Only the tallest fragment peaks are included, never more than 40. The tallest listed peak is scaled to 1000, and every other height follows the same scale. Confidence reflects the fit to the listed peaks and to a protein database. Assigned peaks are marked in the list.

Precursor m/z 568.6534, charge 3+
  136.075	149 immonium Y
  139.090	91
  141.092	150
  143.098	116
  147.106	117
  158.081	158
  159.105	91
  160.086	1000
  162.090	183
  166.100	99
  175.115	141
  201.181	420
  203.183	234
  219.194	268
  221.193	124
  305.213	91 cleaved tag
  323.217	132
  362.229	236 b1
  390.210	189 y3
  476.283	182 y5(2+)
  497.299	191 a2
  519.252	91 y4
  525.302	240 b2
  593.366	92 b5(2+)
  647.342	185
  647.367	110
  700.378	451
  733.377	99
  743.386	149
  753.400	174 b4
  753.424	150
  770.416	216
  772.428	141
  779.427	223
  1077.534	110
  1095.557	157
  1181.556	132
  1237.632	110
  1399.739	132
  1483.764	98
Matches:
#1 [+304.2054]-GYLDK[+304.2054]ETNR | almost certain, 99%
Mods: an iTRAQ 8-plex tag on the N-terminus and an iTRAQ 8-plex tag on K5; Precursor mass error: -4.7 ppm; Explained intensity: 22%; Bonds covered: 5 of 8; Protein's organism: Mus musculus; Measured neutral mass: 1702.938 Da; Residues the ladder does not order: L3-D4, T7-R9

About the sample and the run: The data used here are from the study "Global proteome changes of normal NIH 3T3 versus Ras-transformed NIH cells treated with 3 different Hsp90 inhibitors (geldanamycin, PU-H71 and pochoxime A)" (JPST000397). The sample was obtained from Mus musculus. Recorded for this sample: material: cultured fibroblast cells; time: 24 h treatment; medium: DMEM with 10% fetal bovine serum; mixed in run: normal NIH-3T3 and Ras-transformed NIH-3T3 cells treated with vehicle (DMSO), geldanamycin, PU-H71 or pochoxime A. The proteins had been digested by trypsin. Acquisition was done on TripleTOF 5600.